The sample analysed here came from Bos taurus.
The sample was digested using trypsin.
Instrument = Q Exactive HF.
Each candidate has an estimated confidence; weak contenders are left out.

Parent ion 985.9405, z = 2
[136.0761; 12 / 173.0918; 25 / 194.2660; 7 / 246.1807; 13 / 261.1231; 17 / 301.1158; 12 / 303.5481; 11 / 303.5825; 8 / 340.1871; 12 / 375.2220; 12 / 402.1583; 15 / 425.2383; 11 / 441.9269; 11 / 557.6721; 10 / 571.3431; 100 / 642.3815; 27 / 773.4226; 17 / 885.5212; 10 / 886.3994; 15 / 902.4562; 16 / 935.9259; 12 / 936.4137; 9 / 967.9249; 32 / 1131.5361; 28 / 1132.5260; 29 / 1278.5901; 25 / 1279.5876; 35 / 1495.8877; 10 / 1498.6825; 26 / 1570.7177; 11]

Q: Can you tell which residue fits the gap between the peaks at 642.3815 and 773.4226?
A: Peak-to-peak difference 131.0411; matches methionine (M), residue mass 131.0405.

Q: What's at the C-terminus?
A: Lysine, written K.

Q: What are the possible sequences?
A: TANDAGYFDNEMAPVEVK (0.99)

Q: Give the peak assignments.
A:
imm. Y	136.0761
b(2)	173.0918
y(2)	246.1807
internal-AND	301.1158
y(3)	375.2220
b(4)	402.1583
internal-PVEV	425.2383
y(5)	571.3431
y(6)	642.3815
y(7)	773.4226
y(8)	902.4562
y(10)	1131.5361
y(11)	1278.5901
y(11) iso1	1279.5876
y(13)	1498.6825